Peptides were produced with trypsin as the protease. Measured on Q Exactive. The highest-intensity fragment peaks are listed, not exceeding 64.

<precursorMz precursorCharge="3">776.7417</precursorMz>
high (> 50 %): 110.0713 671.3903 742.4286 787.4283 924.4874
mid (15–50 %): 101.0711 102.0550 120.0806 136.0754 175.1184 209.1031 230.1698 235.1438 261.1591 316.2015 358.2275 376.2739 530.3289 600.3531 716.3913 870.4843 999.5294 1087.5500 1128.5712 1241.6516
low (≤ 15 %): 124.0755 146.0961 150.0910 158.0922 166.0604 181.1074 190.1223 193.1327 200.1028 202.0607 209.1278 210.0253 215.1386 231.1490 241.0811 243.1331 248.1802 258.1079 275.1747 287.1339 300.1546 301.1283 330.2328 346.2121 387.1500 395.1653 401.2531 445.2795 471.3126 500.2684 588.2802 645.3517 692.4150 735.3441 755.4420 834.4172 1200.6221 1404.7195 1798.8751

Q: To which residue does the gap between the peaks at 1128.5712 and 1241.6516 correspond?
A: Subtraction gives 113.0804, which matches the residue mass of leucine or isoleucine (L/I) (113.0841).

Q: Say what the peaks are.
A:
101.0711  imm Q
102.0550  imm E
110.0713  imm H
136.0754  imm Y
158.0922  y1-NH3
175.1184  y1
181.1074  int(HA-CO)
200.1028  int(AQ)
209.1031  int(HA)
209.1278  y3^2
215.1386  int(LE-CO)
230.1698  whole tag
243.1331  int(LE)
258.1079  int(QE)
287.1339  y2-NH3
300.1546  int(ADL)
301.1283  int(YH)
330.2328  a1
358.2275  b1
387.1500  int(QEE)
395.1653  int(HAAD)
471.3126  b2
530.3289  y4
600.3531  b3
645.3517  y5
671.3903  b4
716.3913  y6
742.4286  b5
787.4283  y7
870.4843  b6
924.4874  y8
999.5294  b7
1087.5500  y9
1128.5712  b8
1241.6516  b9
1404.7195  b10
1798.8751  b14

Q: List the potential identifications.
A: (+229.16)-QLEAAQEELYHAADLLER [99%]

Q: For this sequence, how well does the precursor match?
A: Against the calculated m/z of 776.7393, the error is +3.1 ppm.

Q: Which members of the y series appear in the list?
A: y1, y3, y4, y5, y6, y7, y8 and y9.

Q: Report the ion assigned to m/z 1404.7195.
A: The peak at m/z 1404.7195 comes from b10, that is, the first 10 residues (QLEAAQEELY), charge 1+.